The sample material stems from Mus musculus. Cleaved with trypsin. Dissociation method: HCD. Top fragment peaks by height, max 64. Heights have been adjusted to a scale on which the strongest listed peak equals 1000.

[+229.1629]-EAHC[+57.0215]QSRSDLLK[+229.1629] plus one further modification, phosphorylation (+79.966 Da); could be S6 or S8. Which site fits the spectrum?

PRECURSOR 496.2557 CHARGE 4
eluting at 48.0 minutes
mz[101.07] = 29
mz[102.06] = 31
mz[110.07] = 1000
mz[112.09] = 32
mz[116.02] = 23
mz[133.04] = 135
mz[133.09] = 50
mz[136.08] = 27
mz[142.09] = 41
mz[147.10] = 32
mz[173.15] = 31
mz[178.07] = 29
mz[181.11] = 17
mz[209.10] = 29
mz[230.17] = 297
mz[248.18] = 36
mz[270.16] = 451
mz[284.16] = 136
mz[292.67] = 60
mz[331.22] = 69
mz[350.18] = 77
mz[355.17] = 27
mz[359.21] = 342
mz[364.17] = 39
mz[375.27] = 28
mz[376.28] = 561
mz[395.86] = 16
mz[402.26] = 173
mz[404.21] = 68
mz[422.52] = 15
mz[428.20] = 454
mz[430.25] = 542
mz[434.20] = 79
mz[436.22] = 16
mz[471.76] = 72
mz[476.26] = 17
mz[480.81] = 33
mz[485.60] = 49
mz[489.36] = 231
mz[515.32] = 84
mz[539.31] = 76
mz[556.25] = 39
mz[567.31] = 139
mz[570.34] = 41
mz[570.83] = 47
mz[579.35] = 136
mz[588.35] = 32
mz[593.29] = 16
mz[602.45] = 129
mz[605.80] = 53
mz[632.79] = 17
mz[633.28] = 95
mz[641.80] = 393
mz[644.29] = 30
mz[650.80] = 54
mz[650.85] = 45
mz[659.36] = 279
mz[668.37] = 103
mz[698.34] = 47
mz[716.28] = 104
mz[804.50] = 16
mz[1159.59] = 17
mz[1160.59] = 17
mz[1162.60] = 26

S6 accounts for y6++ at 480.81 and y5 at 804.50, which S8 cannot do. The site is S6: [+229.1629]-EAHC[+57.0215]QS[+79.9663]RSDLLK[+229.1629].

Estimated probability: 0.90
Other candidates: [+229.1629]-EAHC[+57.0215]QSRS[+79.9663]DLLK[+229.1629] (confidence 0.05)
Labelled peaks for the first candidate: {"imm. Q": 101.07, "imm. E": 102.06, "imm. H": 110.07, "imm. R-NH3": 112.09, "imm. C(cam)": 133.04, "internal AH-CO": 181.11, "internal AH": 209.10, "tag ion": 230.17, "b3++": 284.16, "a1": 331.22, "b4-H2O++": 355.17, "b1": 359.21, "b4++": 364.17, "y1": 376.28, "a2": 402.26, "b5++": 428.20, "b2": 430.25, "p-H3PO4++++": 471.76, "y6++": 480.81, "y2": 489.36, "y7-H3PO4++": 515.32, "a3": 539.31, "b3": 567.31, "y8-H3PO4++": 579.35, "y3": 602.45, "b9-H3PO4++": 641.80, "y9-H3PO4++": 659.36, "b10-H3PO4++": 698.34, "y5": 804.50}